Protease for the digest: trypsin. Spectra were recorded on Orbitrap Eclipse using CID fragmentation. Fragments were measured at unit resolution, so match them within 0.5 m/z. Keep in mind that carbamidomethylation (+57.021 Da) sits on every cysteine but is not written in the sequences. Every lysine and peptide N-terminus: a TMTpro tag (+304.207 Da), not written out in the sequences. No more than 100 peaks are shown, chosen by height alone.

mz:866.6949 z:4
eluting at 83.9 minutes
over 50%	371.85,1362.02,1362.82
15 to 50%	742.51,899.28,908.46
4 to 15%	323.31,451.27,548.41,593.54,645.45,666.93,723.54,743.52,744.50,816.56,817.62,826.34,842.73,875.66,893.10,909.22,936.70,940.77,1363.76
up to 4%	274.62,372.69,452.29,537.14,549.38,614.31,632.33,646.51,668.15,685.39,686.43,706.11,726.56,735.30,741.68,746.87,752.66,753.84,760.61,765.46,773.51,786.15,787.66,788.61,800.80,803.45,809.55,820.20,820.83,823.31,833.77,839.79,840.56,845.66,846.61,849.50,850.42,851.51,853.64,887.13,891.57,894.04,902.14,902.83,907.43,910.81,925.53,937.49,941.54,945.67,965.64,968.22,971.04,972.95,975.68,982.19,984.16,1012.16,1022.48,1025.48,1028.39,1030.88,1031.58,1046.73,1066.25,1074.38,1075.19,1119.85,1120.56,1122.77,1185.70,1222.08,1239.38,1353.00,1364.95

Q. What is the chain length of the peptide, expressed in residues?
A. Residues: 23.

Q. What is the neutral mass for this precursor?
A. It is 3462.750 Da, since (m/z − 1.00728) × 4 gives that value.

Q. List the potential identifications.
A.
1. TYPVQEYFLEDCIQM[Oxidation]THFVPPPK	very strong, 99%

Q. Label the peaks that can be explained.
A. y3++ 323.31 | y4++ 371.85 | y1 451.27 | y1 13C 452.29 | y2 548.41 | y2 13C 549.38 | y3 645.45 | y3 13C 646.51 | y4 742.51 | y4 13C 743.52 | b4 765.46 | b5-H2O 875.66 | b12++ 925.53 | b13++ 982.19 | b6 1022.48 | b19++ 1362.02

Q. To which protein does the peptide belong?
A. ATP-dependent RNA helicase A (DHX9, Q08211), residues 567 to 589.

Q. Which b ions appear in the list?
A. b4, b6, b12, b13 and b19.

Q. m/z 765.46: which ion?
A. It is b4 at m/z 765.46: the first 4 residues (TYPV), charge 1+.